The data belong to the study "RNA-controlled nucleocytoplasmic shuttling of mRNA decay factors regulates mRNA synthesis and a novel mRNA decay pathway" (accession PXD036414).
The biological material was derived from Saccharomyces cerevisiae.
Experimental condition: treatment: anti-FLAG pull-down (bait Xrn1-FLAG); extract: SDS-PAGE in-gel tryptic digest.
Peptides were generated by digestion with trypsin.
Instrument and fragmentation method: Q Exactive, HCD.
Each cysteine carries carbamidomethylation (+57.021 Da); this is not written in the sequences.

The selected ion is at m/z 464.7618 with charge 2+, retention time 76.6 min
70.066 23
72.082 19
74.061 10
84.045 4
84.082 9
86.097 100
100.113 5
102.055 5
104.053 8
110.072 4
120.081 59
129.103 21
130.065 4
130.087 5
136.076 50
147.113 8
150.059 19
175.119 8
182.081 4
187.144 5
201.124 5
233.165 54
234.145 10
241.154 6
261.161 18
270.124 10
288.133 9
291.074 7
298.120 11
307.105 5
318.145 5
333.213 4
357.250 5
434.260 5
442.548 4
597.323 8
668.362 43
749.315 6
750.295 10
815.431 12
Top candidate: LFAYTVSK (0.99)
PTMs: none | Chemical formula: C45H69N9O12 | Monoisotopic mass: 927.5066 Da | Mass error: +2.7 ppm | Bond coverage: 7 of 7 | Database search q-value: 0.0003 | From protein: Ribosomal RNA-processing protein 9 (RRP9, Q06506) | Species: Saccharomyces cerevisiae | Neutral mass: 927.509 Da | Stretches of unproven order: none
Fragment ions: imm. V 72.082 | imm. T 74.061 | imm. K-NH3 84.082 | imm. L/I 86.097 | imm. F 120.081 | y1-H2O 129.103 | y1-NH3 130.087 | imm. Y 136.076 | y1 147.113 | internal TV 201.124 | a2 233.165 | y2 234.145 | b2 261.161 | y3 333.213 | y4 434.260 | y5 597.323 | y6 668.362 | y7 815.431